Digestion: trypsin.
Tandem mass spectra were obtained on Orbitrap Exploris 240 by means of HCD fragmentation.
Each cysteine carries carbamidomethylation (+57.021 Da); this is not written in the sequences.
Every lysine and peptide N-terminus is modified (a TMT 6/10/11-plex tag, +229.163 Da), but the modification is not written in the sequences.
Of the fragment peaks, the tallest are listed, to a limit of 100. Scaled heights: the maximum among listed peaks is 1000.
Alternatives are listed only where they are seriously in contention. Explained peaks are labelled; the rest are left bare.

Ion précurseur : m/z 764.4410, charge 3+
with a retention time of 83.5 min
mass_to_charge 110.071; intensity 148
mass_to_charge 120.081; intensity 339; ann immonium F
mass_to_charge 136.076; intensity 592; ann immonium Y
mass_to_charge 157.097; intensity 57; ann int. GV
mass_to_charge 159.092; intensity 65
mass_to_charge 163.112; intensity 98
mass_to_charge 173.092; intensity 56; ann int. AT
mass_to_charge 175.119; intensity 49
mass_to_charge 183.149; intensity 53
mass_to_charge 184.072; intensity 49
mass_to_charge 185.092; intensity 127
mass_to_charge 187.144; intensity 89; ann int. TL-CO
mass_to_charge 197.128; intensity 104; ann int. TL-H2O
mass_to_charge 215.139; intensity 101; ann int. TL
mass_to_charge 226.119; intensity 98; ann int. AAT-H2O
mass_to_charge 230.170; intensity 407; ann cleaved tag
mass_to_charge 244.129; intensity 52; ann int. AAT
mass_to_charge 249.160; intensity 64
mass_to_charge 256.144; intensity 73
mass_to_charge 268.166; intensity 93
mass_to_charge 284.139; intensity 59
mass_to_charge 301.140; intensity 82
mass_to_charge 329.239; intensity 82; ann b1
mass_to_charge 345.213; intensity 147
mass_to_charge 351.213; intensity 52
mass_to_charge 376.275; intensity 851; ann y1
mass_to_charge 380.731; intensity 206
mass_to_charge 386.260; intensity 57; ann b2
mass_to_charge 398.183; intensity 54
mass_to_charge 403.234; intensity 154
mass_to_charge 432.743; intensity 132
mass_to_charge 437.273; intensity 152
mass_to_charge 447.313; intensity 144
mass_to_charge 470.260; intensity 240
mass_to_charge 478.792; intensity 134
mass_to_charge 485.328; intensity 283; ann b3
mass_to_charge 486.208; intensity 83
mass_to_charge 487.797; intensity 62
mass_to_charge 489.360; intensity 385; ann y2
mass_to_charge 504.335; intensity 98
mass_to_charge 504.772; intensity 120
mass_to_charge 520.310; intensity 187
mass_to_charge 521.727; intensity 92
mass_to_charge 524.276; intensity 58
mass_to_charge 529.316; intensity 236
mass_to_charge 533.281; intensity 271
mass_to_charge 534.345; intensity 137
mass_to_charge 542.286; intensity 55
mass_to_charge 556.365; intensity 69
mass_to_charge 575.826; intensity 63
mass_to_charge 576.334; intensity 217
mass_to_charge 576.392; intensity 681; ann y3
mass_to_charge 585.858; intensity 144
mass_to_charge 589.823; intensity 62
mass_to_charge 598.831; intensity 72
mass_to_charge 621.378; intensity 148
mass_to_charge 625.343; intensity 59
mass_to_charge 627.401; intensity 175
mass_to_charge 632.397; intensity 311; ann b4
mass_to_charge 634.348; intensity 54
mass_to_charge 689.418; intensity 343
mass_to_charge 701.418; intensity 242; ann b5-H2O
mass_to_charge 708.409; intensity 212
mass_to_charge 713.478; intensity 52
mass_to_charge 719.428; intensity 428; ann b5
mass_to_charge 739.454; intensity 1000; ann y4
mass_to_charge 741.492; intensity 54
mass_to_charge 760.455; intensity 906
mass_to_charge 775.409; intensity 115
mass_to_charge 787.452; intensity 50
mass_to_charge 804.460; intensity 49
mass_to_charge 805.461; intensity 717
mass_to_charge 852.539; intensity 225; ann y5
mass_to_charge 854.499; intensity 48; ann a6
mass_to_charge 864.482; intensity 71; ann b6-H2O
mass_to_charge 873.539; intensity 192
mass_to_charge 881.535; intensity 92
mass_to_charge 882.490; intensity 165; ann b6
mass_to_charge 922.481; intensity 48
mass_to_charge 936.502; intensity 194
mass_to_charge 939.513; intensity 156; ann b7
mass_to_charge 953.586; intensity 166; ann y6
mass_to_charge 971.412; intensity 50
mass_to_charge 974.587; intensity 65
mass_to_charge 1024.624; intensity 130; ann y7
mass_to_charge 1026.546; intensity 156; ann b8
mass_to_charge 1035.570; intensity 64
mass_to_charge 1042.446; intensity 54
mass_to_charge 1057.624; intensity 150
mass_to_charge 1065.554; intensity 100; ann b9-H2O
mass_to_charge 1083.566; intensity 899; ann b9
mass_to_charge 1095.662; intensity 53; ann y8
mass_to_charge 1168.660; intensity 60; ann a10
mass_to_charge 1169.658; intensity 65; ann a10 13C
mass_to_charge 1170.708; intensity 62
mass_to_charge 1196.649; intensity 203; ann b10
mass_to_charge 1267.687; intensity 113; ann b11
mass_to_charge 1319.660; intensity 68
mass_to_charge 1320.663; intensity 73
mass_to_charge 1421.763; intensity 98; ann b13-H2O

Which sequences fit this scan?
{"VGVFSYGSGLAATLYSLK": "firm, 99%"}

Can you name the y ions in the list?
y1, y2, y3, y4, y5, y6, y7 and y8.